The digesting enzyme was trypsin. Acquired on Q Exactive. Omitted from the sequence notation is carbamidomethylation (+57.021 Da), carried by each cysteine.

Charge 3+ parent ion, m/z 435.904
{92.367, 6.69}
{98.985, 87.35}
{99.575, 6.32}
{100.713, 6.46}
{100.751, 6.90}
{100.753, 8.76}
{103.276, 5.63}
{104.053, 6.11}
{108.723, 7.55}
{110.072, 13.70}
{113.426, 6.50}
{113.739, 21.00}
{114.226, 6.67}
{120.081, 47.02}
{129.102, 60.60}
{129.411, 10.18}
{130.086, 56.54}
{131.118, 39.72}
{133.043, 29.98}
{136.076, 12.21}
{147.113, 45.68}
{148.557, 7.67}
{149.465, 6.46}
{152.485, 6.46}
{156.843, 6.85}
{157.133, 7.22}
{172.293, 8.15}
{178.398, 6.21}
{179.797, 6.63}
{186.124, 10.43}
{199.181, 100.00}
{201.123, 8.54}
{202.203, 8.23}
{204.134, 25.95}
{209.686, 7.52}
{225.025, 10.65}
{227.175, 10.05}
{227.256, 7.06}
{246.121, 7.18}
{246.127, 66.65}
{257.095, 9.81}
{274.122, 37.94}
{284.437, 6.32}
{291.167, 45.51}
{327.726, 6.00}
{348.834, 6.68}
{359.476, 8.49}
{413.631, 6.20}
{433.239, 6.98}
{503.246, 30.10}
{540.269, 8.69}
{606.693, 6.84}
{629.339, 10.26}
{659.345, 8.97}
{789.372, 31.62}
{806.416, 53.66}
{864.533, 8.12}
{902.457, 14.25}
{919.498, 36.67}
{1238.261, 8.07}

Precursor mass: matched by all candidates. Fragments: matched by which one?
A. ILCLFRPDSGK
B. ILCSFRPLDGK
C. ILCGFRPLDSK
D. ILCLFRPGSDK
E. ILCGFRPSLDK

The answer is A. How many b and y ions does each candidate match? 9 for A, 5 for B, 4 for C, 7 for D and 4 for E.

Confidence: 0.99
Fragment annotation: 199.181 (a2); 246.127 (LC-CO internal); 129.102 (y1-H2O); 130.086 (y1-NH3); 806.416 (y7); 120.081 (F immonium); 147.113 (y1); 291.167 (y3); 274.122 (LC internal); 919.498 (y8); 503.246 (y5); 133.043 (C(cam) immonium); 204.134 (y2); 186.124 (y2-H2O); 227.175 (b2); 659.345 (y6); 540.269 (y9^2)